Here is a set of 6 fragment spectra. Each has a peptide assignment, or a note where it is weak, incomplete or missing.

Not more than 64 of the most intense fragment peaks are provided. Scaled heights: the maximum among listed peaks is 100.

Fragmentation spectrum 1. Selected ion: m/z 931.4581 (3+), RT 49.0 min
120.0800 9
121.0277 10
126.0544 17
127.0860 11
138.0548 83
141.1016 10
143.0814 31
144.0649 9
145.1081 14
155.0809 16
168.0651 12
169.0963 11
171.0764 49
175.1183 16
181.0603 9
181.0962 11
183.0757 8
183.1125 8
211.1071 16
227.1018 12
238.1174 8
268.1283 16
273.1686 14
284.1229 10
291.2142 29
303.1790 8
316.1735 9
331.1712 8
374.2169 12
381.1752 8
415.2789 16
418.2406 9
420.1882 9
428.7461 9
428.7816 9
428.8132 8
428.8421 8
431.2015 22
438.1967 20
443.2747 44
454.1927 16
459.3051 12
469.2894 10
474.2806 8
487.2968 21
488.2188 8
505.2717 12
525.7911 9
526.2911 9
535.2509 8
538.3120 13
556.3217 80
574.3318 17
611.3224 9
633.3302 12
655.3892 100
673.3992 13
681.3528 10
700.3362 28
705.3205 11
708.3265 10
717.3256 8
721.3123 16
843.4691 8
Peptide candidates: none found

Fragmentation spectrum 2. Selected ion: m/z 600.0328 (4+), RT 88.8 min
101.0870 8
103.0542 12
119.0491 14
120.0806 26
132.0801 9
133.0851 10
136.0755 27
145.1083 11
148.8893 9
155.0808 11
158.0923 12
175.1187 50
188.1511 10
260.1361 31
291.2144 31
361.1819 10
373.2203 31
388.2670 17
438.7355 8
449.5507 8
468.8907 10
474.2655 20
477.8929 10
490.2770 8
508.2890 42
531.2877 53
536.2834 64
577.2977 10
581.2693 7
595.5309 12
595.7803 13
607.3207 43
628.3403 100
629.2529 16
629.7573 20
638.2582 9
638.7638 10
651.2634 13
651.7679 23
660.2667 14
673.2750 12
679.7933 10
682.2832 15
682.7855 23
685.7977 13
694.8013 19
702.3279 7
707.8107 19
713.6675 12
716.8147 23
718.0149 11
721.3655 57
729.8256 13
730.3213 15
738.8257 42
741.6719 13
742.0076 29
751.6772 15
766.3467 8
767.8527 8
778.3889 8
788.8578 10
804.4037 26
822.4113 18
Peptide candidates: no confident match

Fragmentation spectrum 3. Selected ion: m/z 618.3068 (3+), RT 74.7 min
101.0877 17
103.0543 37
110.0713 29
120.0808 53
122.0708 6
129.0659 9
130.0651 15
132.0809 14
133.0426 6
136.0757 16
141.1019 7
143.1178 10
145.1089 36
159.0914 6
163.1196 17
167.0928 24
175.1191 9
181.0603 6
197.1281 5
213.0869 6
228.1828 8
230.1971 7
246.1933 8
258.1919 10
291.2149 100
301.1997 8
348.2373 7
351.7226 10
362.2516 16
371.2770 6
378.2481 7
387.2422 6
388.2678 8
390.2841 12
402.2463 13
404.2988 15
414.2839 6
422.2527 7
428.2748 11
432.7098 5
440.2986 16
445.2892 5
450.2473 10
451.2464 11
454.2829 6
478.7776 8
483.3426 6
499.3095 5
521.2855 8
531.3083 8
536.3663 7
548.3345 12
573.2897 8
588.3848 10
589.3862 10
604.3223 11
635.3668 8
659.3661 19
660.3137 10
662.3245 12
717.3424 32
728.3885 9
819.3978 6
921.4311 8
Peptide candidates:
1) (itraq4)-LLC(cam)QC(cam)LGFGSGH(cam)FR (moderate, 70%)
Peak identities: 110.07: imm H; 120.08: imm F; 133.04: imm C(cam); 145.11: cleaved tag; 175.12: y1; 230.20: a1; 258.19: b1; 371.28: b2; 432.71: y7^2; 531.31: b3; 573.29: y4; 659.37: b4; 717.34: y6; 819.40: b5; 921.43: y8

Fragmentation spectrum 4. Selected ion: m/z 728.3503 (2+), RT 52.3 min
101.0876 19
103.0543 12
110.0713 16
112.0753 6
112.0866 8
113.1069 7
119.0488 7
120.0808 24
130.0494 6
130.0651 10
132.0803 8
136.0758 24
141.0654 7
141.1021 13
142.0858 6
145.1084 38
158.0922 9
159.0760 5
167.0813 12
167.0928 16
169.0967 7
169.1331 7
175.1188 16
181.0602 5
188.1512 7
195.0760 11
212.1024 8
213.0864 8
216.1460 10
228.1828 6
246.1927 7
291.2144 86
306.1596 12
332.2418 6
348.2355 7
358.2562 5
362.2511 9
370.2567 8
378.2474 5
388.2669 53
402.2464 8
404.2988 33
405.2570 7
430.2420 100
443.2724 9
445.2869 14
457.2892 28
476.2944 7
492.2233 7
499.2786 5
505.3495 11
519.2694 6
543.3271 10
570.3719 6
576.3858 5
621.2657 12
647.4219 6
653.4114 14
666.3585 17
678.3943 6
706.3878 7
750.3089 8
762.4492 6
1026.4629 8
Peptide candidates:
1) (itraq4)-LGDLYEEE(cam)MR (moderate, 70%)
2) (itraq4)-LGDLYEE(cam)EMR (very weak, 5%)
Peak identities (best match): 112.09: imm R-NH3; 136.08: imm Y; 145.11: cleaved tag; 158.09: y1-NH3; 175.12: y1; 306.16: y2; 402.25: a3; 430.24: b3; 492.22: y3; 543.33: b4; 621.27: y4; 678.39: a5; 706.39: b5; 750.31: y5; 1026.46: y7

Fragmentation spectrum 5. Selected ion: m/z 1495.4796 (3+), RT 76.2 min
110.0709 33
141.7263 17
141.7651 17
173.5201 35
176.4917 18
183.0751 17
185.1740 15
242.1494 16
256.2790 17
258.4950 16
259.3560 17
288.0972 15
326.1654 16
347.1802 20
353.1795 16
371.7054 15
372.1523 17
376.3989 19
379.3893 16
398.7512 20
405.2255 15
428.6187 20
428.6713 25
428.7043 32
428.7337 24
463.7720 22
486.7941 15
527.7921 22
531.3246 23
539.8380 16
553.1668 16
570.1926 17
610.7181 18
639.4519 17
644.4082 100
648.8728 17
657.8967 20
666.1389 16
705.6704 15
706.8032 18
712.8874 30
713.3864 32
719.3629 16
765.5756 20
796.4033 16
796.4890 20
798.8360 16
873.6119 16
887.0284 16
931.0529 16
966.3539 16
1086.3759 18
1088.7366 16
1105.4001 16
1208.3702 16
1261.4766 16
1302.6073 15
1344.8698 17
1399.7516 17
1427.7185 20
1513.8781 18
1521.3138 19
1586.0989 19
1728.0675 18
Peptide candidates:
1) (itraq4)-K(itraq4)LHEEEIQELQAQIQEQHVQIDVDVSK(itraq4)PDLTAALR isolated at M+1 (weak, 55%)
Peak identities: 110.07: imm H; 371.71: y7-NH3^2; 398.75: b4^2; 527.79: b6^2; 531.32: y5; 639.45: a3; 644.41: y6; 657.90: y11^2; 712.89: b9^2; 713.39: b9^2+i; 796.49: b4

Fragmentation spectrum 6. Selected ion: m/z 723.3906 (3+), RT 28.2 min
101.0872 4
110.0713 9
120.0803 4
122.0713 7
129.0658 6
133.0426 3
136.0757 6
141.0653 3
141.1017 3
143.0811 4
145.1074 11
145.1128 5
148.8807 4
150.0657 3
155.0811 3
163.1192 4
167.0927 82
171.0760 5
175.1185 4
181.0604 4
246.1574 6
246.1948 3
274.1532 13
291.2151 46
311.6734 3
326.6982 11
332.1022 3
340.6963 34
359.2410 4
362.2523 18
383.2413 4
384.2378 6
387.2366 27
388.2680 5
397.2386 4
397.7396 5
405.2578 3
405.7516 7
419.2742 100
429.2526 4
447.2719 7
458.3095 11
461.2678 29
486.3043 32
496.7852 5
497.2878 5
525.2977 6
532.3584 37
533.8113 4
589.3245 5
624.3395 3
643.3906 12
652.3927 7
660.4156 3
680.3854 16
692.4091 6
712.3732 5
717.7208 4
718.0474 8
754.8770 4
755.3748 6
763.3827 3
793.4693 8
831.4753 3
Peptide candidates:
1) (itraq4)-EIVH(cam)IQAGQC(cam)GNQIGAK(itraq4) (weak, 45%)
2) (itraq4)-EIVH(cam)LQAGQC(cam)GNQIGAK(itraq4) (weak, 45%)
Peak identities (best match): 110.07: imm H; 129.07: int(AG); 133.04: imm C(cam); 246.16: a1; 274.15: b1; 291.22: y1; 332.10: int(C(cam)GN); 340.70: b4^2; 359.24: a2; 362.25: y2; 387.24: b2; 397.24: b5^2; 419.27: y3; 458.31: a3; 461.27: b6^2; 486.30: b3; 496.79: b7^2; 497.29: b7^2+i; 525.30: b8^2; 532.36: y4; 589.32: b9^2; 643.39: y5-NH3; 652.39: a4; 660.42: y5; 680.39: b4; 754.88: b12^2; 755.37: b12^2+i; 793.47: b5; 831.48: y7

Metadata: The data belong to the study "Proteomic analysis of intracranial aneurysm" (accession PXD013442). The sample under study is from Homo sapiens. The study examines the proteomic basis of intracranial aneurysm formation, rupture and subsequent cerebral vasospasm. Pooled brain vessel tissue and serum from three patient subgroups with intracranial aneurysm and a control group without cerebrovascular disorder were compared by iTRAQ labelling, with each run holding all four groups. Recorded for this sample: material: brain vessel tissue; groups in itraq mix: control and three intracranial aneurysm subgroups (pooled). Proteolysis was carried out with trypsin. The instrument was LTQ Orbitrap, and the fragmentation method was HCD.